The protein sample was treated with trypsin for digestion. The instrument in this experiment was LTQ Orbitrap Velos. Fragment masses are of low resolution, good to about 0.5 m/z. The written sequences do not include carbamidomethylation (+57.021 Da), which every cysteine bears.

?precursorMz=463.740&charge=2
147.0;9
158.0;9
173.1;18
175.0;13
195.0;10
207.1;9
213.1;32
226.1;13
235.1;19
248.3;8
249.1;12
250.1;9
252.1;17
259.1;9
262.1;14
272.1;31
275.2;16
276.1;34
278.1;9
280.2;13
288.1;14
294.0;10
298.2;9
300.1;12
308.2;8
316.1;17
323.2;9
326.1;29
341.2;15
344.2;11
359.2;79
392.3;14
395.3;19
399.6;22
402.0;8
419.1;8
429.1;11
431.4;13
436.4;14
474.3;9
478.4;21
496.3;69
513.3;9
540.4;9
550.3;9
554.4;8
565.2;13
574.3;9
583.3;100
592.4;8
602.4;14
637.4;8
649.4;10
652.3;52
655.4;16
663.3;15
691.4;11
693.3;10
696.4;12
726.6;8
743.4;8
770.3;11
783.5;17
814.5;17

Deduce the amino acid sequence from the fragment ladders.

A neutral mass of 925.465 Da follows from the precursor at m/z 463.740 with charge 2+.

y series, reading in from the C-terminus, initial value water plus a proton (19.018):
y1 175.0: +156.0 = R
y2 272.1: +97.1 = P
y3 359.2: +87.1 = S
y4 496.3: +137.1 = H
y5 583.3: +87.0 = S
y6 696.4: +113.1 = L/I
y7 783.5: +87.1 = S
End of the y ladder to MH+: 143.0 = an unread stretch

b fragments, read from the N-terminus, starting with one proton (1.007):
b? 344.2: +343.2 = an unread stretch
b? 655.4: +311.2 = an unread stretch
Last b ion to MH+ minus water: 253.1 = a gap, perhaps P + R

Result: [gap 143.0]SLSHSPR, incomplete where a mass is shown. Any L could be I.

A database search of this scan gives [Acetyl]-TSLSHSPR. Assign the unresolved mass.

143.0 = [Acetyl]-T (calculated 143.058)
Calculated mass 925.462 Da; observed 925.465 Da.

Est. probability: 99%
Peak labels: 175.0: y1 | 272.1: y2 | 359.2: y3 | 496.3: y4 | 583.3: y5 | 696.4: y6 | 783.5: y7 | 392.3: y7++ | 344.2: b3 | 655.4: b6 | 341.2: y3-H2O | 213.1: b2-H2O | 326.1: b3-H2O | 550.3: b5-H2O | 316.1: a3